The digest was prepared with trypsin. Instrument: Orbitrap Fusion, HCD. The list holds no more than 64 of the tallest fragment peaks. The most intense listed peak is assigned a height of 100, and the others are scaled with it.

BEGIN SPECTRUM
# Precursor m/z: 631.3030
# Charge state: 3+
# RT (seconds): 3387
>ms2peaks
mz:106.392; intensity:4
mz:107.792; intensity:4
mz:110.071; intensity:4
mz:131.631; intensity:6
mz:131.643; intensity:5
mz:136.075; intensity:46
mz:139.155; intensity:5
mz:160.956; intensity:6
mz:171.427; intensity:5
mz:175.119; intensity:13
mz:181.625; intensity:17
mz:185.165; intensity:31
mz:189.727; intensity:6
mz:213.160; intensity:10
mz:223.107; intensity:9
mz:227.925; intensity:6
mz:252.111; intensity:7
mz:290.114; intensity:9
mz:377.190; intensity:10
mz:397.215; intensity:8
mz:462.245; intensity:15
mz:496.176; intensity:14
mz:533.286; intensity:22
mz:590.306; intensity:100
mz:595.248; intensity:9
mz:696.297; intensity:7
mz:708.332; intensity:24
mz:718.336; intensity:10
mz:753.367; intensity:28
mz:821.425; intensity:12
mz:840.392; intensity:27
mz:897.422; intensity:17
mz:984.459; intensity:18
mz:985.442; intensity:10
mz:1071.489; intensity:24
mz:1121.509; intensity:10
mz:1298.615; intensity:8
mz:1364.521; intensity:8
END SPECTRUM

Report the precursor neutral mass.
1890.887 Da, from (m/z − 1.00728) × 3.

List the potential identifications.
{"IVDEHNISSGSYGATWR": 0.99}

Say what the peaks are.
110.071 immonium H, 136.075 immonium Y, 175.119 y(1), 185.165 a(2), 213.160 b(2), 252.111 internal HN, 377.190 y(6)^2+, 462.245 y(3), 496.176 internal DEHN, 533.286 y(4), 590.306 y(5), 708.332 b(6), 718.336 y(13)^2+, 753.367 y(6), 821.425 b(7), 840.392 y(7), 897.422 y(8), 984.459 y(9), 1071.489 y(10), 1121.509 b(11)-H2O, 1298.615 y(12)